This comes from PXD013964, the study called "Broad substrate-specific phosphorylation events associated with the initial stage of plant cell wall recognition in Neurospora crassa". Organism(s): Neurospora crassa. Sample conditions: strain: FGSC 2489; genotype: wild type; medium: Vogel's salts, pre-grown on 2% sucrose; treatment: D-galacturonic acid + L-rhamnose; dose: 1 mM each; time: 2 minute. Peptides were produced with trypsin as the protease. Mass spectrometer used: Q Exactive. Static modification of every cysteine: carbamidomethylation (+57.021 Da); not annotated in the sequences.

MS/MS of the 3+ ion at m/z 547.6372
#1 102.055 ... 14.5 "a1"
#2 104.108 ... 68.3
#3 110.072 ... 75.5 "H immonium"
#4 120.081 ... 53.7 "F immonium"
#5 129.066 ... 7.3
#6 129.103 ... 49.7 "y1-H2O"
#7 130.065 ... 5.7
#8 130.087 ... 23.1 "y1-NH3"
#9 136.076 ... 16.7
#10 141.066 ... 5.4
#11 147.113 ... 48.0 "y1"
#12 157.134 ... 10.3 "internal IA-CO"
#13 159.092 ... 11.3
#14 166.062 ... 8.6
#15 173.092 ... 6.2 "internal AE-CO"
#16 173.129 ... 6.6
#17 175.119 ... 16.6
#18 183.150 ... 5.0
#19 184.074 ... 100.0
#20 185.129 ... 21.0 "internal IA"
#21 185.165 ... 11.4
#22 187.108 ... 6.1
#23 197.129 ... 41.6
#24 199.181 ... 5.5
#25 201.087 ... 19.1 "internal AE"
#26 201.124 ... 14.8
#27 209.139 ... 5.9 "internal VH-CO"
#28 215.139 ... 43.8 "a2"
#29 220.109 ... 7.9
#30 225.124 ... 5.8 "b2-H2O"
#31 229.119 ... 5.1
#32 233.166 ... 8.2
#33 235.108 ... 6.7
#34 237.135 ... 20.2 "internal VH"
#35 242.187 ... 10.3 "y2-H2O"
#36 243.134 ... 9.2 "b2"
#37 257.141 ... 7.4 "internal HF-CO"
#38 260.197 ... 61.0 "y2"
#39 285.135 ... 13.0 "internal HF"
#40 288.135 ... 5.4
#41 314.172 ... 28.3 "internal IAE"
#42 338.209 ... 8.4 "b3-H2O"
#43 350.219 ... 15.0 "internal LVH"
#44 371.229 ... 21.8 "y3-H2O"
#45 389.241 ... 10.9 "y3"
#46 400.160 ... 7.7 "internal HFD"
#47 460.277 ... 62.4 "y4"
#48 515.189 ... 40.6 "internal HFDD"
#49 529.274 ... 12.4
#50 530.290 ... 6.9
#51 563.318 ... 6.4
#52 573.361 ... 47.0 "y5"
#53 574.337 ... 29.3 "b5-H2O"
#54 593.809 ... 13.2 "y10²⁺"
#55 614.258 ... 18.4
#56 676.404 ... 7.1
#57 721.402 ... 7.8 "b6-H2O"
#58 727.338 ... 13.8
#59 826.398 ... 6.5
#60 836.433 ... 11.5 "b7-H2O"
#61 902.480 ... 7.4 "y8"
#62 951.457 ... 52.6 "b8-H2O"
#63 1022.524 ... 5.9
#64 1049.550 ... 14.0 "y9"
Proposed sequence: ELLVHFDDVIAELK (prob. 99%)
Modifications: none; Calculated monoisotopic mass: 1639.8821 Da; Error: +4.7 ppm; Backbone bonds with an ion: 9 of 13; Observed mass: 1639.890 Da